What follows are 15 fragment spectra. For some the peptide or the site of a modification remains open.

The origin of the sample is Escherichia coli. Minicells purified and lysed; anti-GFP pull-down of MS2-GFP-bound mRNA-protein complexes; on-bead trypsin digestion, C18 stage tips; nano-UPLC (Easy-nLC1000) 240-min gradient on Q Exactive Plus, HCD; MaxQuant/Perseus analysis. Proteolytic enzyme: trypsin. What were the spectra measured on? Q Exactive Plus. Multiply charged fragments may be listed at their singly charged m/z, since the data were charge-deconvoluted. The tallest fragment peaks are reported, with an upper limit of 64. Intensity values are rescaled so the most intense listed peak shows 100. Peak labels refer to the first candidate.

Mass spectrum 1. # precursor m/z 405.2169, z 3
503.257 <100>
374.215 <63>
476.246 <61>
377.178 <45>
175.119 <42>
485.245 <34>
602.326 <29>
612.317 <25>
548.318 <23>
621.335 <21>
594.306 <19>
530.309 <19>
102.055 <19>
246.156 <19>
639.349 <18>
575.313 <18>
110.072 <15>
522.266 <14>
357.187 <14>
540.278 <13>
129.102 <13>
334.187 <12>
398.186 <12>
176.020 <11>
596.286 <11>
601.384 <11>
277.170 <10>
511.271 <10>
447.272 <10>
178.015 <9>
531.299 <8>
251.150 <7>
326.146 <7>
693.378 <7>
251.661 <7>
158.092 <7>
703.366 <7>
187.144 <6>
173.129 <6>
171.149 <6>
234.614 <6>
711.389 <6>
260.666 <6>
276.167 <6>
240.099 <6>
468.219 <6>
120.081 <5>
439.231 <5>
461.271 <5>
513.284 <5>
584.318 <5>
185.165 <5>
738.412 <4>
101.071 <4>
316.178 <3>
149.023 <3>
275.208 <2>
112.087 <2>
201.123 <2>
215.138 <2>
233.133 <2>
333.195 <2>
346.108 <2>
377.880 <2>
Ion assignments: 175.119 is y1+, 246.156 is y2+, 374.215 is y3+, 503.257 is y4+, 602.326 is y5+, 398.186 is b3+, 511.271 is b4+, 612.317 is b5+, 711.389 is b6+, 158.092 is y1-NH3+, 357.187 is y3-NH3+, 485.245 is y4-H2O+, 584.318 is y5-H2O+, 334.187 is b3-CH4SO+, 447.272 is b4-CH4SO+, 548.318 is b5-CH4SO+, 594.306 is b5-H2O+, 693.378 is b6-H2O+, 233.133 is a2+, 173.129 is internal TV-CO, 187.144 is internal LT-CO, 201.123 is internal TV, 215.138 is internal LT, 251.150 is internal LH, 101.071 is imm Q, 102.055 is imm E, 110.072 is imm H, 112.087 is imm R-NH3
Putative peptide: M(+15.99)LHLTVEQAR 0.99
Molecular formula: C51H88N16O16S
Bonds covered: 7 of 9
Taxon: Escherichia coli

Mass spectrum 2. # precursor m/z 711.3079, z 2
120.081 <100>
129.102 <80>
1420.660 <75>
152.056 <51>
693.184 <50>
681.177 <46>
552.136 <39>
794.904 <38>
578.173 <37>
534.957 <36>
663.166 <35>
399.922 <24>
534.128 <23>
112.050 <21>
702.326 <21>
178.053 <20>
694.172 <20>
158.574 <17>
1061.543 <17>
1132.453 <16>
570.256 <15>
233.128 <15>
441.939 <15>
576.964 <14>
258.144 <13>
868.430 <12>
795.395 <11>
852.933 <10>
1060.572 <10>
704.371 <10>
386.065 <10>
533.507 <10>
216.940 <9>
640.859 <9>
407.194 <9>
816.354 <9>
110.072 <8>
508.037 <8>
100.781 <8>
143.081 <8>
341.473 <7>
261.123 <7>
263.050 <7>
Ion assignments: 407.194 is y3+, 570.256 is y4+, 816.354 is y6+, 1132.453 is y9+, 143.081 is b2+, 129.102 is y1-H2O+, 258.144 is y2-H2O+, 120.081 is imm F
Putative peptide: AAFSNDM(+15.99)VYMEK 0.90
Molecular formula: C61H92N14O21S2
Bonds covered: 5 of 11
Taxon: Escherichia coli

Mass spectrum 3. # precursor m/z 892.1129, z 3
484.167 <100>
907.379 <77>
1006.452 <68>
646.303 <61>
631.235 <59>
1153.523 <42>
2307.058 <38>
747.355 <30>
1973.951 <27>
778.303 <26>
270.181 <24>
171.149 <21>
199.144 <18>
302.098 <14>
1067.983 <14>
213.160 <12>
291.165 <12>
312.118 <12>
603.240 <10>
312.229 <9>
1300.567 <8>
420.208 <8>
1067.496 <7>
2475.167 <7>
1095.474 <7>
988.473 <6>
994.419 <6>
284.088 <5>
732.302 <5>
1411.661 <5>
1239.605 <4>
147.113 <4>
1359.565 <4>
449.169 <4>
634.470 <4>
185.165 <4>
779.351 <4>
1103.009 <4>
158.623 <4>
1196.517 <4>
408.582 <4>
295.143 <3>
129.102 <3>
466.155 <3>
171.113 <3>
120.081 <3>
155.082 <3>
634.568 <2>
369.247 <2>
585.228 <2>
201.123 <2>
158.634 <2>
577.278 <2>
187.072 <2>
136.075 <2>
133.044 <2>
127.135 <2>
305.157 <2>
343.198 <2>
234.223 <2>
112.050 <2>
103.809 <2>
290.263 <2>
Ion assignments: 147.113 is y1+, 577.278 is y5+, 1411.661 is y13+, 1973.951 is y19+, 1067.496 is y20++, 1103.009 is y21++, 1153.523 is y22++, 199.144 is b2+, 270.181 is b3+, 369.247 is b4+, 129.102 is y1-H2O+, 201.123 is y2-NH3+, 171.149 is a2+, 120.081 is imm F, 133.044 is imm C(cam)
Putative peptide: VVAVTAC(+57.02)PTGVAHTFMAAEAIETEAK 0.90
Molecular formula: C116H188N30O38S2
Bonds covered: 9 of 25
Taxon: Escherichia coli

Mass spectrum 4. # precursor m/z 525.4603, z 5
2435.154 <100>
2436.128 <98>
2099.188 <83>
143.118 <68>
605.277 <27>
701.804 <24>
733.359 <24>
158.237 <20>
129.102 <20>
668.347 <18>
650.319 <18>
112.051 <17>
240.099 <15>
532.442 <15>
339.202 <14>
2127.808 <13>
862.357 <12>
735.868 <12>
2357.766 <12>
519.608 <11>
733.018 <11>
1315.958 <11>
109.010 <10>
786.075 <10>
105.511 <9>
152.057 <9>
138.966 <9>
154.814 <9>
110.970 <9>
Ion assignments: 605.277 is y6+, 862.357 is y8+, 733.018 is y20+++, 129.102 is y1-H2O+, 2435.154 is y22-H2O+, 2436.128 is y22-NH3+, 143.118 is a2+, 339.202 is internal QPI, 733.359 is y20+++ 13C
Putative peptide: AVQQPIKAEEKPGRNDPC(+57.02)PC(+57.02)GSGK 0.60

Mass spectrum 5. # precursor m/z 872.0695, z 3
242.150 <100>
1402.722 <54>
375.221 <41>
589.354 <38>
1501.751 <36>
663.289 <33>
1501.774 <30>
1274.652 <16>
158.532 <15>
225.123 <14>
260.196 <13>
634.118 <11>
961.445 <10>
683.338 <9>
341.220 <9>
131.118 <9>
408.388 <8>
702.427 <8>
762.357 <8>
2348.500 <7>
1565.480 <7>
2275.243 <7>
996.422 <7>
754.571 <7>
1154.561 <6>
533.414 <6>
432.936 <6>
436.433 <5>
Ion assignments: 663.289 is y5+, 762.357 is y6+, 961.445 is y8+, 683.338 is b7+
Putative peptide: NPVSGEVLWQGNDADAAQVEQAC(+57.02)R 0.60

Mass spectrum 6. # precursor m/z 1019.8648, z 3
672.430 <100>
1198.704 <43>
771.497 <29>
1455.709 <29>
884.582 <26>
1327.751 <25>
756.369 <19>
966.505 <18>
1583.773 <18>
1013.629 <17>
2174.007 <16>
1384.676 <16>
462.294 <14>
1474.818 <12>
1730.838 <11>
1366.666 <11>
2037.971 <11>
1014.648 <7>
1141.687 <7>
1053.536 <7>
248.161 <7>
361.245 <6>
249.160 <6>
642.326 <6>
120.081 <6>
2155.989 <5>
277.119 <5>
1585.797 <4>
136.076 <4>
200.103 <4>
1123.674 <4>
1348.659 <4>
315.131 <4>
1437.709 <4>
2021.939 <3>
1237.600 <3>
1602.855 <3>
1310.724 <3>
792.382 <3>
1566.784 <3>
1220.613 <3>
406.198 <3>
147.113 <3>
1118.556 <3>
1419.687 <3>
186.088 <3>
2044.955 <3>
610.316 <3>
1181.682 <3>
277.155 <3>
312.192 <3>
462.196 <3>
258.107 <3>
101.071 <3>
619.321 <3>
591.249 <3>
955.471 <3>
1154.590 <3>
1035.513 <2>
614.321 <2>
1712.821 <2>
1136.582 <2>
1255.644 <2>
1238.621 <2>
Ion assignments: 147.113 is y1+, 248.161 is y2+, 361.245 is y3+, 462.294 is y4+, 672.430 is y6+, 771.497 is y7+, 884.582 is y8+, 1013.629 is y9+, 1141.687 is y10+, 1198.704 is y11+, 1327.751 is y12+, 1474.818 is y13+, 277.155 is b2+, 406.198 is b3+, 642.326 is b5+, 756.369 is b6+, 966.505 is b8+, 1053.536 is b9+, 1154.590 is b10+, 1255.644 is b11+, 1384.676 is b12+, 1455.709 is b13+, 1583.773 is b14+, 792.382 is b14++, 1730.838 is b15+, 2044.955 is b18+, 2174.007 is b19+, 1123.674 is y10-H2O+, 1181.682 is y11-NH3+, 1310.724 is y12-NH3+, 1136.582 is b10-H2O+, 619.321 is b11-H2O++, 1366.666 is b12-H2O+, 1437.709 is b13-H2O+, 1712.821 is b15-H2O+, 2155.989 is b19-H2O+, 249.160 is a2+, 186.088 is internal GQ, 200.103 is internal AQ, 258.107 is internal QE, 277.119 is internal FE, 312.192 is internal PIT, 315.131 is internal EGQ, 462.196 is internal QFEG, 101.071 is imm Q, 120.081 is imm F, 136.076 is imm Y
Putative peptide: YIEVHNPLSTTEAQFEGQEIVPITLTK 0.99
Molecular formula: C138H217N33O45
Bonds covered: 22 of 26
Taxon: Escherichia coli

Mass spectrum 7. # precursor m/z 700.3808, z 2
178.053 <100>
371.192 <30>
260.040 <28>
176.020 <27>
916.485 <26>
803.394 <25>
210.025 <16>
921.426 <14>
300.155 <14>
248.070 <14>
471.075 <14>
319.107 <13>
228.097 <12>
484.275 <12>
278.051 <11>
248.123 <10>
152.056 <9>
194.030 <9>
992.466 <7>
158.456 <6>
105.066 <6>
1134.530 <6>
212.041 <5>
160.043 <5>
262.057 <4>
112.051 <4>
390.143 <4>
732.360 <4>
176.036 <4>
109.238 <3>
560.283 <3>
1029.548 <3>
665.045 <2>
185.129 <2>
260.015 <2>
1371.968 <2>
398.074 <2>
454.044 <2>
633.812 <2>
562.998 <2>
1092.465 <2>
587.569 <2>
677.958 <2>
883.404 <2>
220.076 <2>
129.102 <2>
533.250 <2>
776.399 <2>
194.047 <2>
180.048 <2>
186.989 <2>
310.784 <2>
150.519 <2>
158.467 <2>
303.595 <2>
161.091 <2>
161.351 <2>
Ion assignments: 560.283 is y5+, 732.360 is y7+, 803.394 is y8+, 916.485 is y9+, 1029.548 is y10+, 300.155 is b3+, 371.192 is b4+, 484.275 is b5+, 129.102 is y1-H2O+
Putative peptide: ADIAIIATAQNGNK 0.90
Molecular formula: C59H102N18O21
Bonds covered: 6 of 13
Taxon: Escherichia coli

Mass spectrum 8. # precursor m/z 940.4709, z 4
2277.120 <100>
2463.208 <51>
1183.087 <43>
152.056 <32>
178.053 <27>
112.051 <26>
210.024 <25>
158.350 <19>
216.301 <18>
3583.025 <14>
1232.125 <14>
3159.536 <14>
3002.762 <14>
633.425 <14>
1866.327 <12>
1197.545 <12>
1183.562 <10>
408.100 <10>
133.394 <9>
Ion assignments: 2277.120 is y21+, 2463.208 is y23+, 1232.125 is y23++, 1197.545 is b12+
Putative peptide: ITLPGDDTPTDAVVSPSAVTVETAETKPMDKQTTSR 0.60

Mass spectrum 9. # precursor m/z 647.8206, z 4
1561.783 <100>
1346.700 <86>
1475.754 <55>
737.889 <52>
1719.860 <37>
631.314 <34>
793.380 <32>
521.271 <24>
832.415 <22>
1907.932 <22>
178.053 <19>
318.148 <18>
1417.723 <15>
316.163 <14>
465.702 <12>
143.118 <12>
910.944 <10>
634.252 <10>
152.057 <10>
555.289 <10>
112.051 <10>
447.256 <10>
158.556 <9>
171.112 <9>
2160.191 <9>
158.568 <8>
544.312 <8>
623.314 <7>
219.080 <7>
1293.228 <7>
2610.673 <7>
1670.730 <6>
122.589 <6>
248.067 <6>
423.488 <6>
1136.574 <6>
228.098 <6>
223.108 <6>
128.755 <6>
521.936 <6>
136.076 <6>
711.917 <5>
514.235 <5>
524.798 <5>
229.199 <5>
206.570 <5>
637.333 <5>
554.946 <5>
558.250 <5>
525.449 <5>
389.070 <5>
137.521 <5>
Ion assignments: 544.312 is y9++, 1346.700 is y12+, 1417.723 is y13+, 737.889 is y14++, 1561.783 is y15+, 521.271 is y15+++, 554.946 is y16+++, 1719.860 is y17+, 910.944 is y18++, 1907.932 is y19+, 171.112 is b2+, 318.148 is b3+, 143.118 is a2+, 219.080 is internal AM(+15.99), 136.076 is imm Y
Putative peptide: VAM(+15.99)LSYSTGTSGAGSDVEKVREATR 0.90
Molecular formula: C106H178N32O41S
Bonds covered: 11 of 24
Taxon: Escherichia coli

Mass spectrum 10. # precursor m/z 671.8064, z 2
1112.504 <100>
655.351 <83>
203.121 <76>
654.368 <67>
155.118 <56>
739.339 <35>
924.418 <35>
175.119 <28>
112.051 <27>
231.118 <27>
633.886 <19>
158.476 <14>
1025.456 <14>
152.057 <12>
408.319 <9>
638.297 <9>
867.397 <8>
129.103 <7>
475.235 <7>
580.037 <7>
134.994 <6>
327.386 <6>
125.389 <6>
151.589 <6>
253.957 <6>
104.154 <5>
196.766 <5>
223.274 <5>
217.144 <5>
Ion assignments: 175.119 is y1+, 475.235 is y4+, 638.297 is y5+, 739.339 is y6+, 867.397 is y7+, 924.418 is y8+, 1025.456 is y9+, 1112.504 is y10+, 231.118 is b2+, 203.121 is a2+
Putative peptide: VMSTGQTYNADR 0.99
Molecular formula: C54H87N17O21S
Bonds covered: 8 of 11
Taxon: Escherichia coli

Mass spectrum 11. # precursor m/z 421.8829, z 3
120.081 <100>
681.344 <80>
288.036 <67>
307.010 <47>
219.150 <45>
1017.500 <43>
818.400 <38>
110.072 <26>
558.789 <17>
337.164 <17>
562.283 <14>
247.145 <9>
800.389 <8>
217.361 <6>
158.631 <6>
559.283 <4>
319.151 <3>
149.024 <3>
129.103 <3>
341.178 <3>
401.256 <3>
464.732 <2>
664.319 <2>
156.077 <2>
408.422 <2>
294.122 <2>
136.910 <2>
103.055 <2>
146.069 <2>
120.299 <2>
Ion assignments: 681.344 is y6+, 341.178 is y6++, 818.400 is y7+, 1017.500 is y9+, 558.789 is y10++, 247.145 is b2+, 664.319 is y6-NH3+, 800.389 is y7-H2O+, 464.732 is y8-H2O++, 219.150 is a2+, 337.164 is internal AQH, 110.072 is imm H, 120.081 is imm F
Putative peptide: FVAQHPNHTGR 0.90
Molecular formula: C55H82N20O15
Bonds covered: 4 of 10
Taxon: Escherichia coli

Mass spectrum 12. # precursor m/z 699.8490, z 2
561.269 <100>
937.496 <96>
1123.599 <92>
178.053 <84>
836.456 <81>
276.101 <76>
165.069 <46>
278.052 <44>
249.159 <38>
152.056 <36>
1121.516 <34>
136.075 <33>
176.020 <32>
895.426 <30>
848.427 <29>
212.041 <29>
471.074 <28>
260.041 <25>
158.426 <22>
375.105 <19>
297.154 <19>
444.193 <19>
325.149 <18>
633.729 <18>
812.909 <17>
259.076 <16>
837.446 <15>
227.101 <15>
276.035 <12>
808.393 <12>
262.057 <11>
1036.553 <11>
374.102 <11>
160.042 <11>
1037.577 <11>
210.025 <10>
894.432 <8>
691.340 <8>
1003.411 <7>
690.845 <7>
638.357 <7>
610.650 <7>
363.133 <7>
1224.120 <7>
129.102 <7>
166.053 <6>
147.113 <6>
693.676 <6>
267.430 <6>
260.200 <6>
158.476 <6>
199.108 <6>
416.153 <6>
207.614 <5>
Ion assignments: 147.113 is y1+, 260.200 is y2+, 638.357 is y5+, 836.456 is y7+, 937.496 is y8+, 1036.553 is y9+, 1123.599 is y10+, 276.101 is b2+, 363.133 is b3+, 129.102 is y1-H2O+, 259.076 is b2-NH3+, 444.193 is b4-H2O+, 690.845 is p-H2O++, 691.340 is p-NH3++, 136.075 is imm Y
Putative peptide: M(+15.99)QSVTPTSQYLK 0.99
Molecular formula: C60H99N15O21S
Bonds covered: 7 of 11
Taxon: Escherichia coli

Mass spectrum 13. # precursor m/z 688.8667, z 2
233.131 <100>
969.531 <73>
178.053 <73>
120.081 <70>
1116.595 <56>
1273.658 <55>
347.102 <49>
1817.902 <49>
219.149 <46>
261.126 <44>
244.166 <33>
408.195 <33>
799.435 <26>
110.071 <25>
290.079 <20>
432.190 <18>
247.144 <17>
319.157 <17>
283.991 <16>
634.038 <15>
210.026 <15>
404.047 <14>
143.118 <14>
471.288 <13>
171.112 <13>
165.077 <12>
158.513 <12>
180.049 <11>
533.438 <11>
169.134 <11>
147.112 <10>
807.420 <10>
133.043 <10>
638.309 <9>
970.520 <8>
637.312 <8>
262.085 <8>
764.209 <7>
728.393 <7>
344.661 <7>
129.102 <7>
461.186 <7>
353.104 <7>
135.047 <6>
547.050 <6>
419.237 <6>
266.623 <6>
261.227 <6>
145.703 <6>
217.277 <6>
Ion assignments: 147.112 is y1+, 244.166 is y2+, 471.288 is y5+, 728.393 is y7+, 799.435 is y8+, 969.531 is y10+, 1116.595 is y11+, 261.126 is b2+, 408.195 is b3+, 129.102 is y1-H2O+, 233.131 is a2+, 143.118 is internal GL-CO, 171.112 is internal GL, 120.081 is imm F
Putative peptide: M(+15.99)LFGLAQEGVAPK 0.99
Molecular formula: C62H101N15O18S
Bonds covered: 7 of 12
Taxon: Escherichia coli

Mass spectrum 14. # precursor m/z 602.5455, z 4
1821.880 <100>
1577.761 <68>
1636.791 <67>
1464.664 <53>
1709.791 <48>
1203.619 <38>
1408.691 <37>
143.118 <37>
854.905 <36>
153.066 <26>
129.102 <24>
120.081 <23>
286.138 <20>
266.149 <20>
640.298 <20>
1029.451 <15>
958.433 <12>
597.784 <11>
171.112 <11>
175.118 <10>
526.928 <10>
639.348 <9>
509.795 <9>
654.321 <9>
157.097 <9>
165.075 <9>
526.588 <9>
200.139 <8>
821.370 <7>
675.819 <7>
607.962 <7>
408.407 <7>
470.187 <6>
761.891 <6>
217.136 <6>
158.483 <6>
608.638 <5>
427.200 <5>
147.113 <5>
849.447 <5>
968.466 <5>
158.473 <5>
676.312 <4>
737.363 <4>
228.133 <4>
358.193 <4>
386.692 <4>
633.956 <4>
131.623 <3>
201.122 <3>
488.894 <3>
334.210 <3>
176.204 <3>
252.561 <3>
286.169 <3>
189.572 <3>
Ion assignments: 175.118 is y1+, 821.370 is y7+, 958.433 is y8+, 1029.451 is y9+, 640.298 is y11++, 427.200 is y11+++, 675.819 is y12++, 1464.664 is y13+, 488.894 is y13+++, 1577.761 is y14+, 526.588 is y14+++, 854.905 is y15++, 1821.880 is y16+, 607.962 is y16+++, 157.097 is b2+, 129.102 is a2+, 200.139 is internal NL-CO, 201.122 is internal TV, 228.133 is internal NL
Putative peptide: VGSDNLLMINAHIAHDC(+57.02)TVGNR 0.99
Molecular formula: C99H163N33O33S2
Bonds covered: 11 of 21
Taxon: Escherichia coli

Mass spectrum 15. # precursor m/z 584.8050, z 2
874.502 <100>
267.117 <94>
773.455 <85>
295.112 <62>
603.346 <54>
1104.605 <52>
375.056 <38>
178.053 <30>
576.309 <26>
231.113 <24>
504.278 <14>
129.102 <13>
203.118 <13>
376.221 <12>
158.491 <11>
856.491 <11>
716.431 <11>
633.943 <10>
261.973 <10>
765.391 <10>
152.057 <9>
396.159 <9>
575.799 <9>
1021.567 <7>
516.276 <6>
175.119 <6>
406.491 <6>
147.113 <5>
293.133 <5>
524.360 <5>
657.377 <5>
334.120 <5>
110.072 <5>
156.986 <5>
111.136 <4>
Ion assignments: 147.113 is y1+, 376.221 is y4+, 504.278 is y5+, 603.346 is y6+, 716.431 is y7+, 773.455 is y8+, 874.502 is y9+, 1021.567 is y10+, 295.112 is b2+, 396.159 is b3+, 129.102 is y1-H2O+, 856.491 is y9-H2O+, 231.113 is b2-CH4SO+, 267.117 is a2+, 575.799 is p-H2O++
Putative peptide: M(+15.99)FTGIVQGTAK 0.99
Molecular formula: C51H85N13O16S
Bonds covered: 8 of 10
Taxon: Escherichia coli